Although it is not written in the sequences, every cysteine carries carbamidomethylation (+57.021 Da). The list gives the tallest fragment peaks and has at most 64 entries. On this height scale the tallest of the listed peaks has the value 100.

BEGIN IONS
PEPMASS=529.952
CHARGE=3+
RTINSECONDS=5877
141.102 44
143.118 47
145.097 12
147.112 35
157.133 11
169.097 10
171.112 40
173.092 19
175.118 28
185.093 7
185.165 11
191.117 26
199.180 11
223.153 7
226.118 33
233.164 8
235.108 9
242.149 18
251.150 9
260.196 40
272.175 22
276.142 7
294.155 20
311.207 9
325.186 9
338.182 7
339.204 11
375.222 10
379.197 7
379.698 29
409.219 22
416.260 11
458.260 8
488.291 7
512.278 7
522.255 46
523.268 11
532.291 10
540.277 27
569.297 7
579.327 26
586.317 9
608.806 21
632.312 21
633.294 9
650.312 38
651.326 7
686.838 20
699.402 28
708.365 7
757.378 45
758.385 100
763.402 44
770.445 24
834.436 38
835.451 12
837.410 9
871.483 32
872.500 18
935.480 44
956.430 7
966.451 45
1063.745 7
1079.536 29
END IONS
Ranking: {"VAGSPAGITALQM(+15.99)DIK": "99%"}
Modifications: oxidation on M13
Elemental formula: C68H118N18O23S
Bond coverage: 10 of 15
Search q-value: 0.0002
Neutral mass: 1586.834 Da
Peak annotations: y1 at 147.112; y2 at 260.196; y3 at 375.222; y4 at 522.255; y5 at 650.312; y6 at 763.402; y7 at 834.436; y8 at 935.480; b2 at 171.112; b7 at 540.277; y4-CH4SO at 458.260; y5-CH4SO at 586.317; y5-H2O at 632.312; y5-NH3 at 633.294; y6-CH4SO at 699.402; y8-CH4SO at 871.483; a2 at 143.118; a7 at 512.278; internal PAG at 226.118; internal AGI at 242.149; internal PAGI at 339.204
Probable co-eluting peptide: AFGVHIEEEGLAYR (3+), giving y1 at 175.118; y2 at 338.182; y3 at 409.219; y5 at 579.327; y6 at 708.365; y7 at 837.410; y8 at 966.451; y9 at 1079.536

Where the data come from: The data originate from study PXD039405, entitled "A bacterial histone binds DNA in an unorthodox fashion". Whole cell extracts or sucrose-gradient fractions digested with LysC/trypsin (iST PreOmics kit); nano-LC C18 with DMSO/formic acid gradients; data-dependent positive mode on Q Exactive (HCD) or LTQ Orbitrap Velos (CID); MaxQuant label-free quantification. Enzyme used for proteolysis: trypsin. Fragmentation = HCD.